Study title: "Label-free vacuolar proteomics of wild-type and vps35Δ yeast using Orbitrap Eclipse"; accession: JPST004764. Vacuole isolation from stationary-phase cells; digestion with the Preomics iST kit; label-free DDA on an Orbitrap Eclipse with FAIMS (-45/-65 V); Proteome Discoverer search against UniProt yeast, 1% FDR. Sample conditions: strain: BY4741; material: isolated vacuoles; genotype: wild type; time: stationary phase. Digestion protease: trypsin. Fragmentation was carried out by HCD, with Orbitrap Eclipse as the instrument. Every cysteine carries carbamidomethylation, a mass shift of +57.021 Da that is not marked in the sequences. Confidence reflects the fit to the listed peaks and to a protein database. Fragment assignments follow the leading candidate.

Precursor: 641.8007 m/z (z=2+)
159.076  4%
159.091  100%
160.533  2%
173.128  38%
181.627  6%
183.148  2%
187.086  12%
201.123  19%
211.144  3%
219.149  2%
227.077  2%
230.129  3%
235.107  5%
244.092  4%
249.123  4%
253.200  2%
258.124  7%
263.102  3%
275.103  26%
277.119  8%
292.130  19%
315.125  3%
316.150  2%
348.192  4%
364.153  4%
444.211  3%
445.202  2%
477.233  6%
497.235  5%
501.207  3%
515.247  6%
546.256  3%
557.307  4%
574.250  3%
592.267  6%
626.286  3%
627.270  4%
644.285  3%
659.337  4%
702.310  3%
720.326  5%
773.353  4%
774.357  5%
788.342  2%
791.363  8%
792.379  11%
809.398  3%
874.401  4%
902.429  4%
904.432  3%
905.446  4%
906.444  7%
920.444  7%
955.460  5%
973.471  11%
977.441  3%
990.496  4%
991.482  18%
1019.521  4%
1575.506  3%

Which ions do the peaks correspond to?
159.091 = immonium W; 173.128 = a2; 201.123 = b2; 230.129 = int AW-CO; 244.092 = int DQ; 249.123 = int FE-CO; 258.124 = int AW; 277.119 = int FE; 292.130 = y2; 316.150 = int SLD; 348.192 = b3; 364.153 = int FES; 444.211 = int SLDQ; 477.233 = b4; 501.207 = int DQAW; 546.256 = b5-H2O; 659.337 = b6-H2O; 702.310 = y6-NH3; 792.379 = b7; 902.429 = b8-H2O; 920.444 = b8; 973.471 = b9-H2O; 991.482 = b9

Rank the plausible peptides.
- TVFESLDQAWS, 99%

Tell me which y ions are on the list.
y2.

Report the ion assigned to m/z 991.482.
m/z 991.482 is due to b9, that is, the first 9 residues (TVFESLDQA), charge 1+.

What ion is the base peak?
The ion immonium W accounts for m/z 159.091: the immonium ion of tryptophan.

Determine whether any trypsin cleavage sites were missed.
Zero missed sites.